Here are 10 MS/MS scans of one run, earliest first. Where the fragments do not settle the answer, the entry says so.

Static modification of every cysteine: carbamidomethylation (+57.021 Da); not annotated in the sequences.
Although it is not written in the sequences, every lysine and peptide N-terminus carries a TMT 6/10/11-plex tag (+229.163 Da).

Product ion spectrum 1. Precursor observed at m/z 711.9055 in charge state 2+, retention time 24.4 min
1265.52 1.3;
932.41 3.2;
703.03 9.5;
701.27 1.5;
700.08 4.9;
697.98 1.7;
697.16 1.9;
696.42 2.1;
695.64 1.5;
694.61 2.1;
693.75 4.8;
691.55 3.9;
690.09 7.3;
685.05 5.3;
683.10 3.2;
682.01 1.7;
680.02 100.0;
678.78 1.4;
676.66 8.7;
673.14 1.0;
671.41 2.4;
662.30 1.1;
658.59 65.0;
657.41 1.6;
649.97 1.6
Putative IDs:
- NM(ox)PSATISK	about even, 60%
Measured neutral mass: 1421.796 Da
Fragment matches: 703.03 (p-H2O++)

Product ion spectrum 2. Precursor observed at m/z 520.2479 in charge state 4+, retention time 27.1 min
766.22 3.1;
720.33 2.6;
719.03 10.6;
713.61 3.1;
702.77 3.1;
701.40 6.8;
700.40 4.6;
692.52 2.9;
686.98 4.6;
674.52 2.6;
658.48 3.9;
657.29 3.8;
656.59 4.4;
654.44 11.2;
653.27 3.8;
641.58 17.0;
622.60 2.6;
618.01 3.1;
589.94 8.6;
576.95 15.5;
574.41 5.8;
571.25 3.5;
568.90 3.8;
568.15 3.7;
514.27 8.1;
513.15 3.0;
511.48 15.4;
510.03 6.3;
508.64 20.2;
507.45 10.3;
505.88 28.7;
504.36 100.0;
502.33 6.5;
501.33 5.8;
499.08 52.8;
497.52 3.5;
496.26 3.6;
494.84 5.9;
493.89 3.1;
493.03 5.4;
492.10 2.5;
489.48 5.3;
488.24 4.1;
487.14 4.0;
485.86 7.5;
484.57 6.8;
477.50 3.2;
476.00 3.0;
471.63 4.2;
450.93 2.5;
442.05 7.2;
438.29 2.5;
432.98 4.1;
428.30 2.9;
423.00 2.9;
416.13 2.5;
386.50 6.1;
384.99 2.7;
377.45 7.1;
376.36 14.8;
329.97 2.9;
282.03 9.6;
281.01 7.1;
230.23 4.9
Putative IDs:
- EFM(ox)LCHDEEHEK	almost certain, 99%
PTMs: oxidation on M3
Chemical formula: C83[13C]8H138N20[15N]2O29S2
Precursor error: -1.2 ppm
Backbone bonds with an ion: 7 of 11
Organism: Homo sapiens
Measured neutral mass: 2076.962 Da
Residues the ladder does not order: E1-M3, L4-C5, H10-E11
Fragment matches: 376.36 (y1), 508.64 (y6++), 576.95 (y7++), 589.94 (b7++), 653.27 (b3), 654.44 (b8++), 719.03 (b9++)

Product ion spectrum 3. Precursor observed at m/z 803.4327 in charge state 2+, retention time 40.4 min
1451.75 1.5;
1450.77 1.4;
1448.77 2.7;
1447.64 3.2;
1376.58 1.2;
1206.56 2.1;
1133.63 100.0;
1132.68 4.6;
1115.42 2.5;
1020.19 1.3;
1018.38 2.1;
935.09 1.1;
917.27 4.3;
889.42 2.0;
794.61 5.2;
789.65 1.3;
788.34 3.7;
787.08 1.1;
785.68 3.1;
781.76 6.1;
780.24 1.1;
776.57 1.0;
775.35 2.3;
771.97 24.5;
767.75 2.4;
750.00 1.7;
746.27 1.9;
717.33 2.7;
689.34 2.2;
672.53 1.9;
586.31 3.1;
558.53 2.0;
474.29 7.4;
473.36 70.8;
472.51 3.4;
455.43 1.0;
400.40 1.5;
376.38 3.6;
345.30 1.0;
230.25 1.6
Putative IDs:
- GGILDGEM(ox)DPK	highly likely, 85%
PTMs: oxidation on M8
Chemical formula: C63[13C]8H118N14[15N]2O23S
Precursor error: +1.4 ppm
Backbone bonds with an ion: 2 of 10
Organism: Homo sapiens
Measured neutral mass: 1604.851 Da
Residues the ladder does not order: G1-D9
Fragment matches: 376.38 (y1), 473.36 (y2), 474.29 (y2 M+1), 717.33 (y4-H2O), 794.61 (p-H2O++), 1115.42 (b9-H2O), 1132.68 (y8-NH3), 1133.63 (b9)

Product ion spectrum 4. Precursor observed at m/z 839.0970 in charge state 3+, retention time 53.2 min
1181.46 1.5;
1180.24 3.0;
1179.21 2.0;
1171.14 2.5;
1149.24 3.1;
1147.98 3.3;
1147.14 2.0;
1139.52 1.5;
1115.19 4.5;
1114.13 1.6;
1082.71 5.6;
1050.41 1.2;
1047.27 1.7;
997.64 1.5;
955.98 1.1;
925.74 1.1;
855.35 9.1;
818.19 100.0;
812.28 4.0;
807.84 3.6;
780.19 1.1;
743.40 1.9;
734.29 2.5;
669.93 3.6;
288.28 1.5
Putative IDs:
- EVM(ox)SDLEESKYQNAELR	highly likely, 90%
PTMs: oxidation on M3
Chemical formula: C101[13C]8H177N25[15N]2O38S
Precursor error: +0.6 ppm
Backbone bonds with an ion: 4 of 16
Organism: Homo sapiens
Measured neutral mass: 2514.269 Da
Residues the ladder does not order: E1-D5, L6-E7, E8-K10, Y11-L16
Fragment matches: 734.29 (y10++), 812.28 (b10++), 855.35 (y12++), 1171.14 (b16++)

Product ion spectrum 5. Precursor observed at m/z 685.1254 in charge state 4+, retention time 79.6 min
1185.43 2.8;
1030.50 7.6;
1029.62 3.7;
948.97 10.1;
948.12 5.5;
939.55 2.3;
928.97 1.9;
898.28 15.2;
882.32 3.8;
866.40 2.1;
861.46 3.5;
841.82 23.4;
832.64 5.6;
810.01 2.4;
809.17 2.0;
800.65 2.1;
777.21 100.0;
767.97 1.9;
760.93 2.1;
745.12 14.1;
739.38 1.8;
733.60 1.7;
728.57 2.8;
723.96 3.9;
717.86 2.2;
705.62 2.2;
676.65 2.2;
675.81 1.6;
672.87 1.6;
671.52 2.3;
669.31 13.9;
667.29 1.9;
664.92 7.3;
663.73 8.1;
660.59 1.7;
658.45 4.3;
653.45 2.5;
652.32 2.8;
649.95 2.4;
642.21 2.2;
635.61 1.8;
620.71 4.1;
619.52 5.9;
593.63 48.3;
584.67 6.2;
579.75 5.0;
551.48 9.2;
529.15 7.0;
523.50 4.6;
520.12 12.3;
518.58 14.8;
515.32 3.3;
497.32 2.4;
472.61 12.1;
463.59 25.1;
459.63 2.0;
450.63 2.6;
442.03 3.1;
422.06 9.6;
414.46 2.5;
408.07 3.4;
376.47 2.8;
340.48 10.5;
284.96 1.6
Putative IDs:
- ALHQYTLEPSEKPFDM(ox)K	almost certain, 99%
PTMs: oxidation on M16
Chemical formula: C116[13C]12H200N25[15N]3O35S
Precursor error: -1.5 ppm
Backbone bonds with an ion: 10 of 16
Organism: Homo sapiens
Measured neutral mass: 2736.472 Da
Residues the ladder does not order: A1-L2, S10-K12, P13-M16
Fragment matches: 340.48 (b4++), 376.47 (y1), 414.46 (b2), 422.06 (b5++), 472.61 (b6++), 518.58 (y9+++), 551.48 (b3), 593.63 (b8++), 728.57 (y8++), 777.21 (y9++), 841.82 (y10++), 882.32 (y5), 898.28 (y11++), 948.97 (y12++)

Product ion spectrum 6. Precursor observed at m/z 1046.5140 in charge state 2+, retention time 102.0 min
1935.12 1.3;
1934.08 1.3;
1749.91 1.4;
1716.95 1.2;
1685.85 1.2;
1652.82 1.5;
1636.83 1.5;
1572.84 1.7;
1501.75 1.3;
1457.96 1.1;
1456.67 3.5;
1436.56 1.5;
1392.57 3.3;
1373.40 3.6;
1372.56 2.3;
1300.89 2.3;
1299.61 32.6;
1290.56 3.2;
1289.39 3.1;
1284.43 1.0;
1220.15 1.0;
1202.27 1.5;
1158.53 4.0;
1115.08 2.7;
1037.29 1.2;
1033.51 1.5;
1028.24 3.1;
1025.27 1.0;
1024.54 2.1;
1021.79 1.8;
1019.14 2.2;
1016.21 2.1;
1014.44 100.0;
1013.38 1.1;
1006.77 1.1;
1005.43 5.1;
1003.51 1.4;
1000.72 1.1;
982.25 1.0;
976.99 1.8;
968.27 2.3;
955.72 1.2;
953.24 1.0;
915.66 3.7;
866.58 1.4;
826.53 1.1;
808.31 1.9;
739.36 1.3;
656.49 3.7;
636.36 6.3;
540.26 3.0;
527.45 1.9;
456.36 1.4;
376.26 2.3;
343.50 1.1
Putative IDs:
- LLAEM(ox)SSFCGDMEK	highly likely, 90%
PTMs: oxidation on M5
Chemical formula: C83[13C]8H148N18[15N]2O29S3
Precursor error: +2.0 ppm
Backbone bonds with an ion: 5 of 13
Organism: Homo sapiens
Measured neutral mass: 2091.013 Da
Residues the ladder does not order: L1-E4, S6-F8, C9-D11, M12-E13
Fragment matches: 376.26 (y1), 636.36 (y3), 656.49 (b4), 968.27 (y6), 1289.39 (y9), 1456.67 (b11)

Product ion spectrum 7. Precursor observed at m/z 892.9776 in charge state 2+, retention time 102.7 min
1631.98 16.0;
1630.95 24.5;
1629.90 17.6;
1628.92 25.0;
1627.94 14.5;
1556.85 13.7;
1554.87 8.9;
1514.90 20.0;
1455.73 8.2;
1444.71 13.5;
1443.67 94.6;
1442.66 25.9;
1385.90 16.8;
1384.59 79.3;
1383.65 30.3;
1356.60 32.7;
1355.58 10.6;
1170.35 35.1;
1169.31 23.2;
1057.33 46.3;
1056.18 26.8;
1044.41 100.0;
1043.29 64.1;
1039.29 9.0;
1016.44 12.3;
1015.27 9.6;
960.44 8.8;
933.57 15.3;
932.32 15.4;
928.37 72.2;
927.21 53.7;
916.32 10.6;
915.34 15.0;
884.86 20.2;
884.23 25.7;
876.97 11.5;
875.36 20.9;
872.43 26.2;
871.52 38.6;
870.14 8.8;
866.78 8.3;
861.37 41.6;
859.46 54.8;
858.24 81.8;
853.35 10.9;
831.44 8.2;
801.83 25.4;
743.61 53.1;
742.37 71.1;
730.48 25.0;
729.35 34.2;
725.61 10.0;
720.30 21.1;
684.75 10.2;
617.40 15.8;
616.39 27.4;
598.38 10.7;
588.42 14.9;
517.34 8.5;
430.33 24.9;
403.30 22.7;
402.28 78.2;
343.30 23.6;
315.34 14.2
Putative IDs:
- ISWLEGQPQDAVGR	almost certain, 99%
PTMs: only the fixed ones
Chemical formula: C76[13C]4H126N21[15N]O24
Precursor error: -0.8 ppm
Backbone bonds with an ion: 9 of 13
Organism: Homo sapiens
Measured neutral mass: 1783.941 Da
Residues the ladder does not order: P8-Q9, A11-R14
Fragment matches: 315.34 (a1), 343.30 (b1), 402.28 (y4 or a2), 430.33 (b2), 517.34 (y5), 588.42 (a3), 598.38 (b3-H2O), 616.39 (b3), 729.35 (b4), 742.37 (y7), 853.35 (y8-NH3), 858.24 (b5), 870.14 (y8), 884.23 (p-H2O++), 915.34 (b6), 916.32 (b6 M+1), 927.21 (y9), 1043.29 (b7), 1169.31 (y11), 1355.58 (y12), 1383.65 (b10), 1442.66 (y13)

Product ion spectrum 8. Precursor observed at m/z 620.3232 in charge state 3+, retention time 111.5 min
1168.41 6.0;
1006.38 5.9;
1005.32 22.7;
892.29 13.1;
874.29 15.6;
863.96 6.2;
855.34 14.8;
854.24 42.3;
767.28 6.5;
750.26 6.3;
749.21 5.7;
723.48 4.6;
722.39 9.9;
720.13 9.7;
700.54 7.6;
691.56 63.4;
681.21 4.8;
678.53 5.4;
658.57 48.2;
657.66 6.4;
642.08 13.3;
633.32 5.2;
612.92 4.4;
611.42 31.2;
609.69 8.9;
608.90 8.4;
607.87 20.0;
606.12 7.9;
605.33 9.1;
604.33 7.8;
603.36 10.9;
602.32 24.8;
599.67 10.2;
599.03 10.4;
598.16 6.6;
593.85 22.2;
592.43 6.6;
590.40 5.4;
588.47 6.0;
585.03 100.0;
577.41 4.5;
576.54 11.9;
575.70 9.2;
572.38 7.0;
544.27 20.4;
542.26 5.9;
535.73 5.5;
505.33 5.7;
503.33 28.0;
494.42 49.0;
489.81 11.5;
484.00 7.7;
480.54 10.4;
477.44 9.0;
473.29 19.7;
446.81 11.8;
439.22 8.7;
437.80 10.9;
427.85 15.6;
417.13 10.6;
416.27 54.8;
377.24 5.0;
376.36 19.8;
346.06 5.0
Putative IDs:
- M(ox)VTLDSIYFQPGSR	almost certain, 99%
PTMs: oxidation on M1
Chemical formula: C80[13C]4H132N19[15N]O25S
Precursor error: -1.1 ppm
Backbone bonds with an ion: 6 of 13
Organism: Homo sapiens
Measured neutral mass: 1857.948 Da
Residues the ladder does not order: M1-T3, L4-S6, P11-R14
Fragment matches: 416.27 (y4), 417.13 (y4 M+1), 427.85 (y7++), 446.81 (b6++), 494.42 (b7-H2O++), 503.33 (b7++), 544.27 (y5), 575.70 (b8-H2O++), 585.03 (b8++ or y10++), 642.08 (y11++), 658.57 (b9++), 722.39 (b10++), 854.24 (y7), 855.34 (y7 M+1), 874.29 (b6-H2O), 892.29 (b6), 1005.32 (b7), 1006.38 (b7 M+1), 1168.41 (b8)

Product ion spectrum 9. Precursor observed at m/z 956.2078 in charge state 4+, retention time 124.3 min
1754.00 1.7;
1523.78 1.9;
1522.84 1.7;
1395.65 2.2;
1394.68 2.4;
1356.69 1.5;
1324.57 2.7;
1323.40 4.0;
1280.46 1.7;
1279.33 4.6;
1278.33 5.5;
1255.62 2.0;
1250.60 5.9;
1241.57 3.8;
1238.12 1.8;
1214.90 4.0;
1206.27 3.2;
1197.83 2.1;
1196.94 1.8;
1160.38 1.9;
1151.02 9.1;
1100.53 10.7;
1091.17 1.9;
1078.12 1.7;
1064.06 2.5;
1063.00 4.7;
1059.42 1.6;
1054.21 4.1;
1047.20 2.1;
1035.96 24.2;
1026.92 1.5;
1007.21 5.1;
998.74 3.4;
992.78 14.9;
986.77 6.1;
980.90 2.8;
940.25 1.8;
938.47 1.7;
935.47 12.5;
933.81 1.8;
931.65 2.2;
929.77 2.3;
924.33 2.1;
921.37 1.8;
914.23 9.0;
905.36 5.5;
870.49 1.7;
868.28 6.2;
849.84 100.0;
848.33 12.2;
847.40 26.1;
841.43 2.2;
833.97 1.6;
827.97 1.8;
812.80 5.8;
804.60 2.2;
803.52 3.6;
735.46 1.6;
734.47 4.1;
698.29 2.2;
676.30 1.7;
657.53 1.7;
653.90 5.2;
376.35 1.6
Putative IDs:
- VLYEIPDTYAQTEGDAEPPRPDAGGPNSDFNTR	highly likely, 90%
PTMs: only the fixed ones
Chemical formula: C163[13C]4H250N43[15N]O59
Precursor error: +0.0 ppm
Backbone bonds with an ion: 6 of 32
Organism: Homo sapiens
Measured neutral mass: 3820.802 Da
Residues the ladder does not order: V1-E4, P6-A10, Q11-E13, G14-A16, P18-R33
Fragment matches: 734.47 (b4), 735.46 (b4 M+1), 847.40 (b5), 848.33 (b5 M+1), 849.84 (y16++), 914.23 (y17++), 992.78 (y28+++), 1035.96 (y20++), 1063.00 (b17++), 1394.68 (b10), 1395.65 (b10 M+1)

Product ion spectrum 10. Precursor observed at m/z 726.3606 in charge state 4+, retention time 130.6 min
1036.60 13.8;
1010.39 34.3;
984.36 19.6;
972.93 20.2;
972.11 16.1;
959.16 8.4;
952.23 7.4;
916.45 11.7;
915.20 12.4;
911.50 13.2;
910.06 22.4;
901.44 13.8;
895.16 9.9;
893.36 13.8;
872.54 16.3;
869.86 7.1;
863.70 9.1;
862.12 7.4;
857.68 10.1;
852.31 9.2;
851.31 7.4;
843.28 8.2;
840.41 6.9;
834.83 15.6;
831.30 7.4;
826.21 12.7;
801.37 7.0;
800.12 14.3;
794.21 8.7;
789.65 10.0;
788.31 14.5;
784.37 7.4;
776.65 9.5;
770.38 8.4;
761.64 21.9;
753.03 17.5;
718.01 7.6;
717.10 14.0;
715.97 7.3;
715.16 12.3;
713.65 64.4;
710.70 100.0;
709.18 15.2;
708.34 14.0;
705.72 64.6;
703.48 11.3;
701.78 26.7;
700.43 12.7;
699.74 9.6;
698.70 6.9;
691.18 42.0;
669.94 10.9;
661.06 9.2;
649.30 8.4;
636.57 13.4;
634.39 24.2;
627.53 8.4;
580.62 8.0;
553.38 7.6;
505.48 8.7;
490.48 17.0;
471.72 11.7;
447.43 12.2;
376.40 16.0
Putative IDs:
- LFPNSFNDKFCDQMM(ox)QHLR	highly likely, 85%
- LFPNSFNDKFCDQM(ox)MQHLR	less likely, 15%
PTMs: oxidation on M15
Chemical formula: C122[13C]8H198N32[15N]2O35S3
Precursor error: +0.1 ppm
Backbone bonds with an ion: 9 of 18
Organism: Homo sapiens
Measured neutral mass: 2901.413 Da
Residues the ladder does not order: L1-F2, P3-S5, F6-D8, F10-C11, Q16-R19
Fragment matches, taking the likeliest candidate: 490.48 (b2), 553.38 (y4), 580.62 (y11+++), 691.18 (y10++), 700.43 (y5), 705.72 (y14+++), 761.64 (b9++), 869.86 (y11++), 915.20 (b11++), 972.93 (b12++), 1036.60 (b13++)

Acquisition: The analysed material came from Homo sapiens. Conditions of this sample: run type: fraction series; material: hiPSC-derived pancreatic endocrine cells and adult pancreatic islets (mixed in TMT pool); extract: basic pH reversed-phase peptide fraction. Peptides were generated by digestion with trypsin. Mass spectrometer Orbitrap Fusion, fragmentation CID. Fragment tolerance: 0.5 m/z.